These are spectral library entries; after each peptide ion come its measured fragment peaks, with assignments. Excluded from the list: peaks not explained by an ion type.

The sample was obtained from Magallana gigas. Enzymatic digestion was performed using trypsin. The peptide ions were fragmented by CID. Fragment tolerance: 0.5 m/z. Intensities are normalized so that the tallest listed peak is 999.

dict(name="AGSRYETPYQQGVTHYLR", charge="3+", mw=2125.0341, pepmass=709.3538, masses=[294.8, 345.3, 451.3, 504.4, 513.5, 551.5, 568.4, 577.5, 588.4, 589.4, 641.5, 664.4, 665.4, 670.1, 681.4, 689.5, 690.5, 732.0, 747.4, 748.5, 765.4, 766.4, 788.4, 838.5, 845.5, 846.6, 920.2, 973.5, 974.6, 976.8, 1025.5, 1026.5, 1101.7, 1153.5, 1154.6, 1281.7], heights=[95, 102, 225, 101, 176, 100, 100, 319, 338, 89, 278, 331, 112, 498, 341, 999, 299, 119, 253, 93, 786, 270, 245, 91, 957, 372, 296, 565, 265, 338, 423, 201, 121, 196, 107, 93], label=["y4++", "y5++", "y3", "b9-H2O++", "b9++", "y9++", "b10-H2O++", "b10++", "y4", "y4 M+1", "b11++", "b6", "b6 M+1", "b12++", "y11++", "y5", "y5 M+1", "y12++", "b7-H2O", "b7-H2O M+1", "b7", "b7 M+1", "y6", "b15++", "y7", "y7 M+1", "b16++", "y8", "y8 M+1", "b17++", "b9", "b9 M+1", "y9", "b10", "b10 M+1", "b11"])
Posterior probability: 99%

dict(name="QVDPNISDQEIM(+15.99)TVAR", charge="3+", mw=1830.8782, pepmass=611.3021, masses=[246.3, 345.2, 353.8, 446.5, 482.5, 540.0, 564.0, 574.5, 583.4, 593.4, 594.4, 649.4, 650.4, 651.3, 667.3, 668.4, 694.1, 706.4, 707.5, 735.6, 754.4, 785.1, 794.0, 802.9, 820.7, 829.6, 835.5, 836.5, 869.4, 963.5, 1126.4], heights=[321, 140, 162, 296, 120, 121, 366, 400, 514, 757, 331, 165, 301, 106, 654, 184, 215, 458, 160, 200, 99, 999, 383, 65, 152, 518, 182, 62, 80, 64, 122], label=["y2", "y3", "y6++", "y4", "y8++", "y9++", "b10++", "y10-H2O++", "y10++", "y5", "y5 M+1", "b6-H2O", "b6-NH3", "b6-NH3 M+1", "b6", "b6 M+1", "b12++", "y6", "y6 M+1", "b13-H2O++", "b7", "b14-H2O++", "b14++ or y14-H2O++", "y14++", "b15-H2O++", "b15++", "y7", "y7 M+1", "b8", "y8", "b10"])
Posterior probability: 99%

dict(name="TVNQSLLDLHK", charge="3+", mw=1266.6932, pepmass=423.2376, masses=[173.1, 201.0, 512.3, 534.5, 584.1, 625.4, 825.5], heights=[111, 64, 23, 999, 48, 25, 17], label=["a2", "b2", "y4", "y9++", "y10++", "y5", "y7"])
Posterior probability: 99%